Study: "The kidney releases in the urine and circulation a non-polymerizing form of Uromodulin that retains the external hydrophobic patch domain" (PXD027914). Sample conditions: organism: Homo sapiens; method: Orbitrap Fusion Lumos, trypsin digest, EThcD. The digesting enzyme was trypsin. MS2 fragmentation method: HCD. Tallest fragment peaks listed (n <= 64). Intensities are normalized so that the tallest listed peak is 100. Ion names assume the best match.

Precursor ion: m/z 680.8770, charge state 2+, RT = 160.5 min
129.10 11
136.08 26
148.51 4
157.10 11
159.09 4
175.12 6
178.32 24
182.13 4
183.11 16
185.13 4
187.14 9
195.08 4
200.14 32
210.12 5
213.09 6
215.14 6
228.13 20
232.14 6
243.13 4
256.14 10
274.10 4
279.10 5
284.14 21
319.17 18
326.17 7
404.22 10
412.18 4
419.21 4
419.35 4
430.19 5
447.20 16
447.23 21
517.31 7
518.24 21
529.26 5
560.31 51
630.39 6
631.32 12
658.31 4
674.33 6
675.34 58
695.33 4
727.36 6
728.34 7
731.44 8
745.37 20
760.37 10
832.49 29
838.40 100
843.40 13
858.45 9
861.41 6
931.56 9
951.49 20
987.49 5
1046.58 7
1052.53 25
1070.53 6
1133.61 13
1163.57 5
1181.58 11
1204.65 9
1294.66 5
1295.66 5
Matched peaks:
- 175.12: y1
- 404.22: y4
- 517.31: y5
- 630.39: y6
- 731.44: y7
- 832.49: y8
- 931.56: y9
- 1046.58: y10
- 1133.61: y11
- 1204.65: y12
- 157.10: b1
- 228.13: b2
- 430.19: b4
- 529.26: b5
- 210.12: b2-H2O
- 412.18: b4-H2O
- 129.10: a1
- 200.14: a2
- 274.10: int ASD
Assignment: (+43.01)-LASDVTTLISAAR, 85%
Calculated mass: 1359.7358 Da
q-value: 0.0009
Neutral mass: 1359.739 Da
Residues whose order the peaks leave open: S10-A12